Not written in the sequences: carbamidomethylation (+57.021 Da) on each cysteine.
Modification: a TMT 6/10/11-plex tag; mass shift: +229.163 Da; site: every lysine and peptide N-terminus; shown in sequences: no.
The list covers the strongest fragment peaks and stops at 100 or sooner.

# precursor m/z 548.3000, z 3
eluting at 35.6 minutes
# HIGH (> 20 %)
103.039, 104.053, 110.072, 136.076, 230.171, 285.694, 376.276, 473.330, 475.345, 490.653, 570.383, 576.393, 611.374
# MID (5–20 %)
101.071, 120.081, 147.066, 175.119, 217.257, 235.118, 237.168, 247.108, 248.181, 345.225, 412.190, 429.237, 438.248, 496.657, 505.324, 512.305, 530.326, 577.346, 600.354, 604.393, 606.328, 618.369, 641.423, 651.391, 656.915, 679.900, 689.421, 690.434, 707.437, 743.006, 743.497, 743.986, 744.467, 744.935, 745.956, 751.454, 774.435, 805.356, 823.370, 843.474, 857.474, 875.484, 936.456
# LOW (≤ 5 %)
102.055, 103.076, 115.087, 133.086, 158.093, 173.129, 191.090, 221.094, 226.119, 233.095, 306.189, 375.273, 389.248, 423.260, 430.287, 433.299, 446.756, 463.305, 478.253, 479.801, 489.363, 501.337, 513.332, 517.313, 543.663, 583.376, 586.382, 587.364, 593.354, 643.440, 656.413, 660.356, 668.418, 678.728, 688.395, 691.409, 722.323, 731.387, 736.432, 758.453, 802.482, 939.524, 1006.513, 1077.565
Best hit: TM[Oxidation]EDTLMTVK
Posterior probability: 99%
PTMs: oxidation on M2
Elemental formula: C64[13C]8H125N13[15N]2O23S2
Calculated monoisotopic mass: 1641.8723 Da
Explained intensity: 23%
Bonds covered: 7 of 9
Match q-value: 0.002
Observed mass: 1641.878 Da
Annotated peaks: 102.055 = Imm-E; 104.053 = Imm-M; 230.171 = cleaved tag; 376.276 = y1+; 475.345 = y2+; 478.253 = b2+; 576.393 = y3+; 689.421 = y4-H2O+; 707.437 = y4+; 722.323 = b4+; 805.356 = b5-H2O+; 823.370 = b5+; 936.456 = b6+

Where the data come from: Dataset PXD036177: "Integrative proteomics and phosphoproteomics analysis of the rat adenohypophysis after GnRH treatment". Organism: Rattus norvegicus. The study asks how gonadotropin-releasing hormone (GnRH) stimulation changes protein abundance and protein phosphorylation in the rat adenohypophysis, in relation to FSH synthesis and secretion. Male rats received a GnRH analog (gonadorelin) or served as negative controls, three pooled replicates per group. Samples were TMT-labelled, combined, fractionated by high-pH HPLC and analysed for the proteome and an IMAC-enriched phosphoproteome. Conditions of this sample: material: adenohypophysis; multiplexed conditions: negative control and GnRH (gonadorelin) treated. The peptides result from digestion with trypsin. Instrument: Q Exactive HF, HCD.